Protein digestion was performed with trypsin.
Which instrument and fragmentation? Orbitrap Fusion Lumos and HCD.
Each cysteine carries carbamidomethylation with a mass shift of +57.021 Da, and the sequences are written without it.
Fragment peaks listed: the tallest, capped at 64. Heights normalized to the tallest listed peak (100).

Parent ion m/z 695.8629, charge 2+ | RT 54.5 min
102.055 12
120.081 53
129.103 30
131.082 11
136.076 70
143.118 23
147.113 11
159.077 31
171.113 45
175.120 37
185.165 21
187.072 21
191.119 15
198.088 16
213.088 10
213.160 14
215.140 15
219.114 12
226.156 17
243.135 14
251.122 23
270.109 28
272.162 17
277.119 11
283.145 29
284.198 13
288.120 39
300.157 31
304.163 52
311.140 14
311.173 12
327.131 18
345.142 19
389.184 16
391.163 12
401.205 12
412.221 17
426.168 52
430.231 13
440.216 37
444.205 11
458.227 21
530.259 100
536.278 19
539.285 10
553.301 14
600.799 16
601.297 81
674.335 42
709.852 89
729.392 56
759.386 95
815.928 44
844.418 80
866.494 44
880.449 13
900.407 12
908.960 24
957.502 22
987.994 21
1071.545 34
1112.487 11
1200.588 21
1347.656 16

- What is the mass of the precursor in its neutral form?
  From (m/z − 1.00728) × 2 we get 1389.711 Da.

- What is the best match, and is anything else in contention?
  {"YFDVPLVLCHK": 0.98}

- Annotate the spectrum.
  Y immonium 136.076, F immonium 120.081, b(3) 426.168, y(7) 866.494, y(1)-18 129.103, a(2) 283.145, b(2) 311.140, y(3) 444.205, y(1) 147.113

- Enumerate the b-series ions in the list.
  b2 and b3.